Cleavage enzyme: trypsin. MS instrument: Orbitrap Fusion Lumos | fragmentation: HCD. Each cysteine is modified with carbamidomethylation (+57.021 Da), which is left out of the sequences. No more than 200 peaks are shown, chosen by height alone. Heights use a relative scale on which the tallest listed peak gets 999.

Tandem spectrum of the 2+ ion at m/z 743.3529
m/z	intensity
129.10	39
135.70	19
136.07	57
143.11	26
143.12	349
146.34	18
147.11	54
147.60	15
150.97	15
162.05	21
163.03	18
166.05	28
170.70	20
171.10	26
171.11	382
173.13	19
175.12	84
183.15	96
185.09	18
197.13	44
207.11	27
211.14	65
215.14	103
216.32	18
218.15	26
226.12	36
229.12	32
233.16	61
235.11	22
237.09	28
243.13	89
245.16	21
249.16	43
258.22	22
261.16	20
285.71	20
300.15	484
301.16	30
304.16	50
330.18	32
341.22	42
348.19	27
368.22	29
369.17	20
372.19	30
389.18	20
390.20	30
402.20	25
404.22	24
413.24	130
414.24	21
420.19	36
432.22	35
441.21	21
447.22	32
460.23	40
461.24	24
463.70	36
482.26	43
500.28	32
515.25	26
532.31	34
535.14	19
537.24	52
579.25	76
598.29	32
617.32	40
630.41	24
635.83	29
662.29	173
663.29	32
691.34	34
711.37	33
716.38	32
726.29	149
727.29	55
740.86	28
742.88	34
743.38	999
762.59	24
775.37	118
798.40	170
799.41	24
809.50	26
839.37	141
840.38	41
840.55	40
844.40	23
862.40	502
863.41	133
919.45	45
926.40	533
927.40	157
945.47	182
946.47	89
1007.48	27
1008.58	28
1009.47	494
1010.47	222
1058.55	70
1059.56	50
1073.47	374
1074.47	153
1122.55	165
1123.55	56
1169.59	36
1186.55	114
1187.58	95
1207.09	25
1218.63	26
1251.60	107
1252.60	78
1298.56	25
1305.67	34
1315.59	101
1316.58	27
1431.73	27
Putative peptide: AVELFSLM(ox)M(ox)QER (prob. 0.99)
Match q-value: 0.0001
Measured neutral mass: 1484.691 Da
Peak labels:
- 143.12: a2
- 171.11: b2
- 175.12: y1
- 207.11: internal FS-CO
- 215.14: internal EL-CO
- 229.12: internal VE
- 233.16: internal LF-CO
- 235.11: internal FS
- 243.13: internal EL
- 261.16: internal LF
- 300.15: b3
- 301.16: b3 13C
- 304.16: y2
- 330.18: internal LFS-H2O
- 348.19: internal LFS
- 372.19: internal ELF-H2O
- 390.20: internal ELF
- 413.24: b4
- 414.24: b4 13C
- 420.19: y6^2
- 432.22: y3
- 463.70: y7^2
- 515.25: y4-CH4SO
- 537.24: y8^2
- 579.25: y4
- 662.29: y5-CH4SO
- 663.29: y5-CH4SO 13C
- 726.29: y5
- 727.29: y5 13C
- 775.37: y6-CH4SO
- 839.37: y6
- 840.38: y6 13C
- 862.40: y7-CH4SO
- 863.41: y7-CH4SO 13C
- 926.40: y7
- 927.40: y7 13C
- 1009.47: y8-CH4SO
- 1010.47: y8-CH4SO 13C
- 1073.47: y8
- 1074.47: y8 13C
- 1122.55: y9-CH4SO
- 1123.55: y9-CH4SO 13C
- 1186.55: y9
- 1251.60: y10-CH4SO
- 1252.60: y10-CH4SO 13C
- 1298.56: y10-NH3
- 1315.59: y10
- 1316.58: y10 13C